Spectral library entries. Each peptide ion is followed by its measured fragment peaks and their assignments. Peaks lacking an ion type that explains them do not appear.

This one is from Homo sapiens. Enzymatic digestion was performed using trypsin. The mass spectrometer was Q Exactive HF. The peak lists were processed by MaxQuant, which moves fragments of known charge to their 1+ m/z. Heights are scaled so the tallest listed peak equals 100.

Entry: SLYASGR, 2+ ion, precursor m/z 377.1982
157.11	1	y1-H2O
158.09	10	y1-NH3
173.13	100	a2
175.12	16	y1
201.12	12	b2
207.11	8	internal-YA-CO
215.11	4	y2-NH3
232.14	4	y2
235.11	6	internal-YA
268.13	1	y5-H2O^2
302.15	9	y3-NH3
319.17	17	y3
322.14	1	internal-YAS
372.20	2	y4-H2O
373.18	4	y4-NH3
390.21	43	y4
536.25	6	y5-NH3
553.27	93	y5
666.36	1	y6
Confidence in the match: almost certain